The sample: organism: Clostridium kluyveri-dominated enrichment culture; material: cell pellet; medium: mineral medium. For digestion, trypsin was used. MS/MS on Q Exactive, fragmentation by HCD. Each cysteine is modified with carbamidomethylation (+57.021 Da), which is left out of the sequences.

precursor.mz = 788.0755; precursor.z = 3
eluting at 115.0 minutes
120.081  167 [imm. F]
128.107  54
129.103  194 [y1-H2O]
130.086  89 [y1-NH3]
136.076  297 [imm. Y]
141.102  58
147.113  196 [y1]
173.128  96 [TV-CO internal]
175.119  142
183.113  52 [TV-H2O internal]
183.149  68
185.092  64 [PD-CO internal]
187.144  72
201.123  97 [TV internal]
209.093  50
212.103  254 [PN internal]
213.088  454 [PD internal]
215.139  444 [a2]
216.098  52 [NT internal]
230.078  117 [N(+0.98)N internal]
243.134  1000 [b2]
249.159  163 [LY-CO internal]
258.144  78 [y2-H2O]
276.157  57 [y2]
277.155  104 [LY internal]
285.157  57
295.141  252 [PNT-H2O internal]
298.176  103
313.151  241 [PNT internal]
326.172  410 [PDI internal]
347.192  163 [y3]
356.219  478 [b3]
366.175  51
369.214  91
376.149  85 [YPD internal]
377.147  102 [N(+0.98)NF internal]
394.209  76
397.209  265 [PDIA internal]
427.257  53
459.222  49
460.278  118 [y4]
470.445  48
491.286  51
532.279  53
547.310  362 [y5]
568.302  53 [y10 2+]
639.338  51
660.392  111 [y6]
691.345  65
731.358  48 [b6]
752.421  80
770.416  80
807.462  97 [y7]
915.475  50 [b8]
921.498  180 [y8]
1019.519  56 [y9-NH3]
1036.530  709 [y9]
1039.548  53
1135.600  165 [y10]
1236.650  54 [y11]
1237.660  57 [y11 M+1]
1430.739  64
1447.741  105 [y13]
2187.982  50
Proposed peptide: IELYPDIAPNTVN(+0.98)NFISLAEK (prob. 0.95)
Calculated mass: 2361.2104 Da
Precursor mass error: -2.4 ppm
Explained intensity: 84%
Backbone bonds with an ion: 15 of 20
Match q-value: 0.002
Order not shown by the fragments: I1-E2, Y4-D6, I7-A8, P9-N10